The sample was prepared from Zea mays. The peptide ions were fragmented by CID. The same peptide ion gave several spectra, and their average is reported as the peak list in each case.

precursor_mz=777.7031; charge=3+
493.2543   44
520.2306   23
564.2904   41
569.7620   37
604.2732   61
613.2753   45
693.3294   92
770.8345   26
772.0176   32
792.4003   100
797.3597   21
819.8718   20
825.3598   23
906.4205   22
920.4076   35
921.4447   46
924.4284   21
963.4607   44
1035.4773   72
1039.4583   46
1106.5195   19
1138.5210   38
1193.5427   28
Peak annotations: y5 (493.2543); b10^2+ (520.2306); y6 (564.2904); b11^2+ (569.7620); b12-H2O^2+ (604.2732); b12^2+ (613.2753); y7 (693.3294); prec-NH3^3+ (772.0176); y8 (792.4003); a8 (797.3597); b16^2+ (819.8718); b8 (825.3598); b9-H2O (906.4205); y9 (921.4447); b9 (924.4284); y10 (1035.4773); b10 (1039.4583); y11 (1106.5195); b11 (1138.5210); y12 (1193.5427)
Hits:
1) DTSPHVSTVDVSANEVEATGTSK - very strong
Modifications: none; Chemical formula: C95H155N27O41; Theoretical neutral mass: 2330.0874 Da; Matched intensity: 89%; Bonds covered: 11 of 22; Order taken from the database: D1-T8, T19-K23